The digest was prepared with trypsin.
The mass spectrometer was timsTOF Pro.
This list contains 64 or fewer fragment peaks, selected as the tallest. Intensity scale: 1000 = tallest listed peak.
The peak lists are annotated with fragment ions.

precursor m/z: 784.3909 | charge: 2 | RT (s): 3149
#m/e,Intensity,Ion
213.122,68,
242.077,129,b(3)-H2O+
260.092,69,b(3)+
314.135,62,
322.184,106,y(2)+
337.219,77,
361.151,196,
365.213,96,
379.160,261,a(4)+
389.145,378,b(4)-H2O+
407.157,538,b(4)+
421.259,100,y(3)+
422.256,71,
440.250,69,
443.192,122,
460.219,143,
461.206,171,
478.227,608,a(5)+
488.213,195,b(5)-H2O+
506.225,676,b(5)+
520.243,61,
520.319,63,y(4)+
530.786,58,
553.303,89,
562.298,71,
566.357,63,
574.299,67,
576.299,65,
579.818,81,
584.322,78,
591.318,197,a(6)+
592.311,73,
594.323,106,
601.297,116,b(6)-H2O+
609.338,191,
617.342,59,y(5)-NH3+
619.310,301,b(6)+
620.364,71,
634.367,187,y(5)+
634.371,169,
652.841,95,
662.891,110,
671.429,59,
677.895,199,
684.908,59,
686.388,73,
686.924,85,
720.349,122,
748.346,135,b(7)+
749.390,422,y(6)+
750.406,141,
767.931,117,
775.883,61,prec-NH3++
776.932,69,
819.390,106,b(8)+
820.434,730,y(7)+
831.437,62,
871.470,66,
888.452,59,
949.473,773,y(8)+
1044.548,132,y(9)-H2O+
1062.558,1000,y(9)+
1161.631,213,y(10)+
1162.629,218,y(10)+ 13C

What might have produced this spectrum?
N[Deamidated]GSFVLEADNVVFR 99%

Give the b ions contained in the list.
b3, b4, b5, b6, b7 and b8.